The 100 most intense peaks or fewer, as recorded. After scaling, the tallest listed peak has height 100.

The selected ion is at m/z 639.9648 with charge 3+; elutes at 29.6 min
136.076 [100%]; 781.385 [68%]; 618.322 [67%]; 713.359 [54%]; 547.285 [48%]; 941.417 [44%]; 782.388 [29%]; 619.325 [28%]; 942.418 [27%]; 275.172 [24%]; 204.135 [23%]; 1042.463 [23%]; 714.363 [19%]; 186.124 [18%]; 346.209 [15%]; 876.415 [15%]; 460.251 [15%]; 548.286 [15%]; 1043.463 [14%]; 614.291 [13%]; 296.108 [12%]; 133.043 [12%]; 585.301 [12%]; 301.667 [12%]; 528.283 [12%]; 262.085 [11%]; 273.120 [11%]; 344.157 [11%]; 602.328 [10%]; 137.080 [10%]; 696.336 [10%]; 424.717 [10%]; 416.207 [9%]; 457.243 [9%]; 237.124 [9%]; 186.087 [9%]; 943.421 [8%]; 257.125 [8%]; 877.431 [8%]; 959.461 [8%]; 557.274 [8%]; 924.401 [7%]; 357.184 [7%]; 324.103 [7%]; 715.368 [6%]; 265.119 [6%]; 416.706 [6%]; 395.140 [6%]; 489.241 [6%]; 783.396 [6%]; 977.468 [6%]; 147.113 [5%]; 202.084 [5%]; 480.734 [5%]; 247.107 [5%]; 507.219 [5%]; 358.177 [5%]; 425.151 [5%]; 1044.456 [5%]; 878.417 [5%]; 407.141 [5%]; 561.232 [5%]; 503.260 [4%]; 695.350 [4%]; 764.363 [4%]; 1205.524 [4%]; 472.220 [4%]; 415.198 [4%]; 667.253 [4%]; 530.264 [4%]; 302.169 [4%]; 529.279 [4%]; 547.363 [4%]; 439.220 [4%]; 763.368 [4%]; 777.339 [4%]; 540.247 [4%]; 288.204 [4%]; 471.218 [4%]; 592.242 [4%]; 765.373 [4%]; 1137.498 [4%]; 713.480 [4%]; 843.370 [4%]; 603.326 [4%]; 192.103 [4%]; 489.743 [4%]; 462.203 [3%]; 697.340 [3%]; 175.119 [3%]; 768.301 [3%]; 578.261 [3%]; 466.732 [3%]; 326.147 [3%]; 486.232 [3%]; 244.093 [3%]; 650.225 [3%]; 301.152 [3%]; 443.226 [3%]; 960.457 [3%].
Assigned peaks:
* 147.113 = y1 +K
* 204.135 = y2 +G
* 275.172 = y3 +A
* 346.209 = y4 +A
* 460.251 = y5 +N
* 547.285 = y6 +S
* 618.322 = y7 +A
* 781.385 = y8 +Y
* 941.417 = y9 +C(+57.02)
* 471.218 = y9 2+
* 1042.463 = y10 +T
* 1205.524 = y11 +Y
* 457.243 = b5
* 528.283 = b6 +A
* 585.301 = b7 +G
* 713.359 = b8 +Q
* 357.184 = b8 2+
* 876.415 = b9 +Y
* 977.468 = b10 +T
* 489.241 = b10 2+
* 1137.498 = b11 +C(+57.02)
* 186.124 = y2-H2O
* 443.226 = y5-NH3
* 529.279 = y6-H2O
* 530.264 = y6-NH3
* 301.152 = y7-NH3 2+
* 763.368 = y8-H2O
* 764.363 = y8-NH3
* 924.401 = y9-NH3
* 462.203 = y9-H2O 2+
* 695.350 = b8-H2O
* 696.336 = b8-NH3
* 959.461 = b10-H2O
* 186.087 = internal GQ
* 202.084 = internal SN
* 237.124 = internal YT-CO
* 244.093 = internal GDA
* 247.107 = internal YT-H2O
* 257.125 = internal AGQ
* 262.085 = internal TC(+57.02)
* 265.119 = internal YT
* 273.120 = internal ASN
* 296.108 = internal C(+57.02)Y-CO
* 324.103 = internal C(+57.02)Y
* 344.157 = internal ASNA
* 395.140 = internal C(+57.02)YA
* 407.141 = internal YTC(+57.02)-H2O
* 425.151 = internal YTC(+57.02)
* 133.043 = Imm-C(cam)
* 136.076 = Imm-Y
* 137.080 = Imm-Y 13C
* 489.743 = b10 2+ 13C
* 548.286 = y6 13C
* 619.325 = y7 13C
* 697.340 = b8-NH3 13C
* 714.363 = b8 13C
* 715.368 = b8 13C2
* 765.373 = y8-NH3 13C
* 782.388 = y8 13C
* 783.396 = y8 13C2
* 942.418 = y9 13C
* 943.421 = y9 13C2
* 960.457 = b10-H2O 13C
* 1043.463 = y10 13C
Matches:
- VGKGDAGQYTC(+57.02)YASNAAGK 99%
Mods: carbamidomethylation on C11
Monoisotopic mass: 1916.8687 Da
Intensity explained: 83%
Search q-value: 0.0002
Neutral mass: 1916.873 Da

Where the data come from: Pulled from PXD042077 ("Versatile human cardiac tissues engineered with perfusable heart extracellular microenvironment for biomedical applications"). Biological source: Sus scrofa domesticus. Recorded for this sample: material: decellularized heart extracellular matrix hydrogel. Peptides were generated by digestion with trypsin. Acquired on Q Exactive HF with HCD.